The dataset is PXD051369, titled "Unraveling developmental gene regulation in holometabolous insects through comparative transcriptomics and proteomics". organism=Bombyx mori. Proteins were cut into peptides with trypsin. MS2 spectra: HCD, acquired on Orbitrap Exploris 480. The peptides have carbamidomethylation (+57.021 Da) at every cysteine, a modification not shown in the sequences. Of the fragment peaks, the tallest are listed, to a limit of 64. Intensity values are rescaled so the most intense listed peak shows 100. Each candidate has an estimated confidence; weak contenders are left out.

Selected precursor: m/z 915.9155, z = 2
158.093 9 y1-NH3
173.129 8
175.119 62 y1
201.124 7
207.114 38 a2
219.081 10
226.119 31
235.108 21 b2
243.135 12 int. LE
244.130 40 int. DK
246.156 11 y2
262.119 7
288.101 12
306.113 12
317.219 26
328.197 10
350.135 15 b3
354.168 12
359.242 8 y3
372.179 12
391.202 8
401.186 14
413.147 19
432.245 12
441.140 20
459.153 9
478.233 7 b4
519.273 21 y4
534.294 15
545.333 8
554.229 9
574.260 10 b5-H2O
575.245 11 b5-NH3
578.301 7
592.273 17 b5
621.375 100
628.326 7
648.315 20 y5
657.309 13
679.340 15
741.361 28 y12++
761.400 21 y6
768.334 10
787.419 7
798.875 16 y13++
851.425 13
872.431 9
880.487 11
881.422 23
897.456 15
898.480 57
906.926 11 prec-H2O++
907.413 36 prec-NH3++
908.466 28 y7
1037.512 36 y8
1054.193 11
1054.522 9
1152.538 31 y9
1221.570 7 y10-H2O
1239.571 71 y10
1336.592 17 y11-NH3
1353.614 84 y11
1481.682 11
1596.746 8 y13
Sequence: SFDKNSDEFLECIAR
Certainty: 90%
Calculated mass: 1829.8254 Da; Mass error: -4.9 ppm; Matched intensity: 55%; Organism: Bombyx mori; Neutral mass: 1829.816 Da